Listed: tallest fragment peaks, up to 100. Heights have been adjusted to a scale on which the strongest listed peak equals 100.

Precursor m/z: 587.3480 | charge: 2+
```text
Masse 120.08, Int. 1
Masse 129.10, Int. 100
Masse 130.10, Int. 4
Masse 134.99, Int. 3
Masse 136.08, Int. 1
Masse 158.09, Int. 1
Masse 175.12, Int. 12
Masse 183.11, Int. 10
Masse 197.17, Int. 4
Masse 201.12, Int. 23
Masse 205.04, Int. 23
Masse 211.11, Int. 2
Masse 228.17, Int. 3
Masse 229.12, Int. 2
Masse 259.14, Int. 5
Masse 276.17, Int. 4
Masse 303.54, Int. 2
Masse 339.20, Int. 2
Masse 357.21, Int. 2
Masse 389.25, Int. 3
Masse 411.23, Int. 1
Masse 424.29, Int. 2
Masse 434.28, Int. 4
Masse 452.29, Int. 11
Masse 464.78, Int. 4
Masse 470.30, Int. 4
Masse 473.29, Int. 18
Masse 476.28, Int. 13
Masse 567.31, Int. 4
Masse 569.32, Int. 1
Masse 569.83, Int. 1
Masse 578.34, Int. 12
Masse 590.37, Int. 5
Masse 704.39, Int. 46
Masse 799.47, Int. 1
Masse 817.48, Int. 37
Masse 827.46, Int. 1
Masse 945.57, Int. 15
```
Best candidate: EVKLDLSITR
Estimated probability: 0.99
Monoisotopic mass: 1172.6765 Da
Mass error: +4.2 ppm
Bonds covered: 7 of 9
Protein: DNA-directed RNA polymerase subunit Rpo12 (rpo12, Q8TZI3)
Position in protein: 14-23
Organism: Pyrococcus furiosus
Measured neutral mass: 1172.681 Da
Order not shown by the fragments: E1-V2, D5-L6
Peak assignments: y1 (175.12), y2 (276.17), y3 (389.25), y4 (476.28), y6 (704.39), y7 (817.48), y8 (945.57), y8++ (473.29), b2 (229.12), b3 (357.21), b4 (470.30), y1-NH3 (158.09), y2-NH3 (259.14), y7-H2O (799.47), y8-NH3++ (464.78), b2-H2O (211.11), b3-H2O (339.20), b4-H2O (452.29), b5-H2O (567.31), a2 (201.12), prec-H2O++ (578.34), int VK (228.17)

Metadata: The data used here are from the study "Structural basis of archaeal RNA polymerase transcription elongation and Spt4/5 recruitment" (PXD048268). The sample was sourced from Pyrococcus furiosus. Experimental condition: material: His-tag affinity eluate from cell lysate; genotype: His-tagged rpoD (RNA polymerase subunit D); treatment: pulldown bait: His-tagged RNA polymerase; time: 12 hours growth; medium: half-strength SME with yeast extract, peptone, pyruvate; setting: 95 °C, anaerobic. Proteins were proteolysed with trypsin. Spectra from Q Exactive HF.